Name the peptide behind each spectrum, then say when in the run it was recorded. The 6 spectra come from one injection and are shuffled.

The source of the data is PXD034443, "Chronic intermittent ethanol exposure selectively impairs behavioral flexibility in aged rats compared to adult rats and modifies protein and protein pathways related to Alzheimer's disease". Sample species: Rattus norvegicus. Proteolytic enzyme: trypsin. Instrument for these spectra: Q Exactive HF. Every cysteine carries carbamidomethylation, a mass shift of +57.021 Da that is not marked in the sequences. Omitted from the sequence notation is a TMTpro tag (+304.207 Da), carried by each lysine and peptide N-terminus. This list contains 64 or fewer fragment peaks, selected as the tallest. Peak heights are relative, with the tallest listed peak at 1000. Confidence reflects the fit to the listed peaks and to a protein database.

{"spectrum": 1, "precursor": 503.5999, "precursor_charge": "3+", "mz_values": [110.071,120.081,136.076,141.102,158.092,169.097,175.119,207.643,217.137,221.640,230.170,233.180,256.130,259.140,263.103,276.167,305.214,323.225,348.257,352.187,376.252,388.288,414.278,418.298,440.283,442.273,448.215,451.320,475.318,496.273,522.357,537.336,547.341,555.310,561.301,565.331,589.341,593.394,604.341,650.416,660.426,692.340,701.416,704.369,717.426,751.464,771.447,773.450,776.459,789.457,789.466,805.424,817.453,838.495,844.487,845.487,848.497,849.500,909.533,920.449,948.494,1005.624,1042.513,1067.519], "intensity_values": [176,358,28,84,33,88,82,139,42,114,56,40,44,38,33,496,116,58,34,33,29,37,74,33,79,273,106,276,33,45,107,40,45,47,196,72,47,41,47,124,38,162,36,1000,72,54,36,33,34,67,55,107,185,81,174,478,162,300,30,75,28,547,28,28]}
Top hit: HFDLMIGDTR (99%)
Annotated peaks:
* 110.071 = immonium H
* 120.081 = immonium F
* 158.092 = y1-NH3
* 175.119 = y1
* 221.640 = b1++
* 259.140 = y2-NH3
* 263.103 = internal FD
* 276.167 = y2
* 305.214 = tag ion
* 414.278 = a1
* 442.273 = b1
* 448.215 = y4
* 561.301 = y5
* 589.341 = b2
* 692.340 = y6
* 704.369 = b3
* 789.457 = a4
* 805.424 = y7
* 817.453 = b4
* 920.449 = y8
* 948.494 = b5
* 1067.519 = y9
RT: 58.3 min

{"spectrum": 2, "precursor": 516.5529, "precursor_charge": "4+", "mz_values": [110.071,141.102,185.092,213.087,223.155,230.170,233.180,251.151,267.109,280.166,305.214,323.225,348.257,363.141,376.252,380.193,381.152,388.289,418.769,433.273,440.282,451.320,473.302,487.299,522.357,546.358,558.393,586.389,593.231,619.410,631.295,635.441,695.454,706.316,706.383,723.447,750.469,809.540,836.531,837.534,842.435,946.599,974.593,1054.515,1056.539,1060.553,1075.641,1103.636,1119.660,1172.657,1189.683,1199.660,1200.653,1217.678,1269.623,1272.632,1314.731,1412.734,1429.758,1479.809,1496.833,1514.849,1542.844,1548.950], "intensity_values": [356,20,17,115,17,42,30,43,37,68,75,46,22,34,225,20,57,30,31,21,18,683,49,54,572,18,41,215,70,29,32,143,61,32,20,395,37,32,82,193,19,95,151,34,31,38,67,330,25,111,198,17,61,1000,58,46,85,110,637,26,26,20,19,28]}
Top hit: APLHLHENPDLAK (99%)
Annotated peaks:
* 110.071 = immonium H
* 305.214 = tag ion
* 348.257 = a1
* 363.141 = internal HEN-H2O
* 376.252 = b1
* 380.193 = internal LHE
* 381.152 = internal HEN
* 418.769 = b5++
* 451.320 = y1
* 473.302 = b2
* 487.299 = b6++
* 522.357 = y2
* 558.393 = a3
* 586.389 = b3
* 635.441 = y3
* 695.454 = a4
* 723.447 = b4
* 750.469 = y4
* 836.531 = b5
* 1199.660 = b8-NH3
RT: 43.6 min

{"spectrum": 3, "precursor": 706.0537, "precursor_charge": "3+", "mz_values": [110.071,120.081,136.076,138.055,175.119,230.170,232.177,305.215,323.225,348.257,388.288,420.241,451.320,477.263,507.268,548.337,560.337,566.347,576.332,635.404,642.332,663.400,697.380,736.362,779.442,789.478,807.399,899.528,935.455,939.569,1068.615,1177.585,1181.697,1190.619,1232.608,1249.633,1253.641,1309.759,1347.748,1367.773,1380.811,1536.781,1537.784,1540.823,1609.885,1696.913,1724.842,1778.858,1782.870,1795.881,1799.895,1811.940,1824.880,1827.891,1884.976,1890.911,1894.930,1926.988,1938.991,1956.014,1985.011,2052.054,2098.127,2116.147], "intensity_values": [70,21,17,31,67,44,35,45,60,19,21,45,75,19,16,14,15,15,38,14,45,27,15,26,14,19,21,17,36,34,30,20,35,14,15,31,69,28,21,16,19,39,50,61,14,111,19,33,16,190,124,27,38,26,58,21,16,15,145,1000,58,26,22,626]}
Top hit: DGVCAQIEKNFAR (99%)
Annotated peaks:
* 120.081 = immonium F
* 175.119 = y1
* 305.215 = tag ion
* 420.241 = b1
* 477.263 = b2
* 507.268 = y4
* 548.337 = a3
* 576.332 = b3
* 736.362 = b4
* 807.399 = b5
* 935.455 = b6
* 939.569 = y5
* 1068.615 = y6
* 1177.585 = b8
* 1181.697 = y7
* 1309.759 = y8
* 1540.823 = y10
* 1609.885 = b9
* 1696.913 = y12
* 2116.147 = p
RT: 54.0 min

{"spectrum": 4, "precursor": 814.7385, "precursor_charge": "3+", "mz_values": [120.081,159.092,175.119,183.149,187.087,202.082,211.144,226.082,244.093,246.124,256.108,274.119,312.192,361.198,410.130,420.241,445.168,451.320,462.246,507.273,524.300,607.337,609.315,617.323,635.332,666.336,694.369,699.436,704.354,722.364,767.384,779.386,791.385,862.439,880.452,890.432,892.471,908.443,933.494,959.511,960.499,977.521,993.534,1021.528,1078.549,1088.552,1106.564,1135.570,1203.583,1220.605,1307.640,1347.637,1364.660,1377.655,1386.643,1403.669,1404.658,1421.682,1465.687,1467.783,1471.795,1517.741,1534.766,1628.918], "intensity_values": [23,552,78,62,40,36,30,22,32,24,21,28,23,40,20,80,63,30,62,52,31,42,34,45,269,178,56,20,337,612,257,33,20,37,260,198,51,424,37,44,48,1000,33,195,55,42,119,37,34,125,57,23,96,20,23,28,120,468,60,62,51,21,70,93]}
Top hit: DSQSWIGGSNEPLTGFTWR (99%)
Annotated peaks:
* 120.081 = immonium F
* 159.092 = immonium W
* 175.119 = y1
* 183.149 = internal PL-CO
* 202.082 = internal SN
* 211.144 = internal PL
* 226.082 = internal NE-H2O
* 244.093 = internal NE
* 246.124 = internal SW-CO
* 256.108 = internal SW-H2O
* 274.119 = internal SW
* 312.192 = internal PLT
* 361.198 = y2
* 420.241 = b1
* 462.246 = y3
* 507.273 = b2
* 607.337 = a3
* 609.315 = y4
* 617.323 = b3-H2O
* 635.332 = b3
* 666.336 = y5
* 694.369 = a4
* 704.354 = b4-H2O
* 722.364 = b4
* 767.384 = y6
* 880.452 = a5
* 890.432 = b5-H2O
* 908.443 = b5
* 959.511 = y8-H2O
* 960.499 = y8-NH3
* 977.521 = y8
* 993.534 = a6
* 1021.528 = b6
* 1078.549 = b7
* 1088.552 = y9-H2O
* 1106.564 = y9
* 1135.570 = b8
* 1203.583 = y10-NH3
* 1220.605 = y10
* 1307.640 = y11
* 1347.637 = y12-NH3
* 1364.660 = y12
* 1403.669 = y13-H2O
* 1404.658 = y13-NH3
* 1421.682 = y13
* 1465.687 = b11
* 1517.741 = y14-NH3
* 1534.766 = y14
RT: 88.0 min

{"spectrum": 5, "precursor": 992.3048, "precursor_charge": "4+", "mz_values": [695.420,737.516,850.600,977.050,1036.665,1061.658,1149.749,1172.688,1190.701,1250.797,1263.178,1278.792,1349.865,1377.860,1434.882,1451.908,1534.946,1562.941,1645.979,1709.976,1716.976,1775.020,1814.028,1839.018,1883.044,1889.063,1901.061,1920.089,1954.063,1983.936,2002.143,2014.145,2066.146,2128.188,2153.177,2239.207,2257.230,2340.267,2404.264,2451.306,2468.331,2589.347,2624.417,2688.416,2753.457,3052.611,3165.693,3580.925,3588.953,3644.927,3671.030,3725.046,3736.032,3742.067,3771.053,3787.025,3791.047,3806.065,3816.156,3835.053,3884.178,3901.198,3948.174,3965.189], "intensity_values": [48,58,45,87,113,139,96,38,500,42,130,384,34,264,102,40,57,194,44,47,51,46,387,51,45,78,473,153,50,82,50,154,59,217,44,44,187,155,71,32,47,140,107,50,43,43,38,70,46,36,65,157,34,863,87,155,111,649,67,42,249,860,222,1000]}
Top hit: KIGELEVGQM[Oxidation]ENISPGQIIDEPIRPVNIPR (99%)
Annotated peaks:
* 695.420 = y6
* 737.516 = b1
* 850.600 = b2
* 1036.665 = b4
* 1061.658 = y9
* 1149.749 = b5
* 1172.688 = y10-H2O
* 1190.701 = y10
* 1250.797 = a6
* 1278.792 = b6
* 1349.865 = a7
* 1377.860 = b7
* 1434.882 = b8
* 1534.946 = a9
* 1562.941 = b9
* 1645.979 = b10-CH4SO
* 1709.976 = b10
* 1716.976 = y15
* 1775.020 = b11-CH4SO
* 1814.028 = y16
* 1839.018 = b11
* 1883.044 = y17-H2O
* 1889.063 = b12-CH4SO
* 1901.061 = y17
* 2002.143 = b13-CH4SO
* 2014.145 = y18
* 2066.146 = b13
* 2128.188 = y19
* 2153.177 = b14
* 2239.207 = y20-H2O
* 2257.230 = y20
* 2340.267 = y21-CH4SO
* 2404.264 = y21
* 2468.331 = y22-CH4SO
* 2589.347 = y23
* 2624.417 = y24-CH4SO
* 2688.416 = y24
* 2753.457 = y25-CH4SO
* 3052.611 = y28-CH4SO
* 3165.693 = y29-CH4SO
RT: 79.2 min

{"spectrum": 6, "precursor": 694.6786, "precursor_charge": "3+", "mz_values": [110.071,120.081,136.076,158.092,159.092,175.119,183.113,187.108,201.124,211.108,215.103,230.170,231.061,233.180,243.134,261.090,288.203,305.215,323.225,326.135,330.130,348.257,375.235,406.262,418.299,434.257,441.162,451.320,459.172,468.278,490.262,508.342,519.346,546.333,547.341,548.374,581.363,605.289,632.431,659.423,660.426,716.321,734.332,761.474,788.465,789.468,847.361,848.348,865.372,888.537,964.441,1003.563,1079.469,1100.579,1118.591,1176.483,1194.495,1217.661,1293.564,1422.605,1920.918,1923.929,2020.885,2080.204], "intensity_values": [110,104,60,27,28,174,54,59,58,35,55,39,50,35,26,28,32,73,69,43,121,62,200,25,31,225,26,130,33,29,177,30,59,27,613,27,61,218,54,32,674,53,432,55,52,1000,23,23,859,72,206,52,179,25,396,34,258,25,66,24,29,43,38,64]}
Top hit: ELIEVDDVMEDDSLR (99%)
Annotated peaks:
* 158.092 = y1-NH3
* 175.119 = y1
* 183.113 = internal SL-H2O
* 187.108 = internal VD-CO
* 201.124 = internal SL
* 215.103 = internal VD
* 231.061 = internal DD
* 243.134 = internal IE
* 261.090 = internal ME
* 288.203 = y2
* 305.215 = tag ion
* 330.130 = internal VDD
* 375.235 = y3
* 406.262 = a1
* 434.257 = b1
* 459.172 = internal EVDD
* 490.262 = y4
* 519.346 = a2
* 547.341 = b2
* 605.289 = y5
* 632.431 = a3
* 660.426 = b3
* 716.321 = y6-H2O
* 734.332 = y6
* 761.474 = a4
* 789.468 = b4
* 847.361 = y7-H2O
* 848.348 = y7-NH3
* 865.372 = y7
* 888.537 = b5
* 964.441 = y8
* 1003.563 = b6
* 1079.469 = y9
* 1100.579 = b7-H2O
* 1118.591 = b7
* 1176.483 = y10-H2O
* 1194.495 = y10
* 1217.661 = b8
* 1293.564 = y11
* 1422.605 = y12
RT: 85.7 min